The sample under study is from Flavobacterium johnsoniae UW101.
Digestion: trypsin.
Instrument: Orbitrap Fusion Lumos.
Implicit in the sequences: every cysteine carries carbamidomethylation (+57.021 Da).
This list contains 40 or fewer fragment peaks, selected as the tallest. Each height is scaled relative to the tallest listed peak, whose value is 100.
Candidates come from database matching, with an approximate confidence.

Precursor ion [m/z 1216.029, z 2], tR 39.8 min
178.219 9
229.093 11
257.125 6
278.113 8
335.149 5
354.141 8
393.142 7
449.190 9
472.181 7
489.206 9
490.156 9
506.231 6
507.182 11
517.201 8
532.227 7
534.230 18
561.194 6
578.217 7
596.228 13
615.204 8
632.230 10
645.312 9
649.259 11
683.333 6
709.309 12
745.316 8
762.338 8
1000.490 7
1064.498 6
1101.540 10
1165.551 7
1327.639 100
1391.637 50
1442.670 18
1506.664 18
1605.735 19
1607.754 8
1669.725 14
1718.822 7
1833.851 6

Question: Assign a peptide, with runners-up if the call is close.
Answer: AANNYDIYDPETNQIIM[Oxidation]NCR
P(correct): 99%

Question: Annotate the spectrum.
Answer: {"int. NN": 229.09, "b3+": 257.13, "int. NY": 278.11, "y2+": 335.15, "b4-NH3+": 354.14, "int. NYD": 393.14, "y3+": 449.19, "a5+": 506.23, "int. NNYD": 507.18, "b5-NH3+": 517.20, "y4-CH4SO+": 532.23, "b5+": 534.23, "y4-H2O+": 578.22, "y4+": 596.23, "b6-NH3+": 632.23, "y5-CH4SO+": 645.31, "b6+": 649.26, "int. PETNQI": 683.33, "y5+": 709.31, "b7-NH3+": 745.32, "b7+": 762.34, "y8+": 1064.50, "y9-CH4SO+": 1101.54, "y9+": 1165.55, "y11-CH4SO+": 1327.64, "y11+": 1391.64, "y12-CH4SO+": 1442.67, "y12+": 1506.66, "y13-CH4SO+": 1605.74, "y13+": 1669.73, "y14-CH4SO+": 1718.82, "y15-CH4SO+": 1833.85}

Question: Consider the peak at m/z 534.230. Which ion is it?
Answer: You are looking at b5+ at m/z 534.230, which corresponds to the first 5 residues (AANNY), charge 1+.

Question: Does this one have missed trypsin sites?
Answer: The peptide contains none.

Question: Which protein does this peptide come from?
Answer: Scramblase family protein (Fjoh_5036, A5F9T2), residues 21 to 40.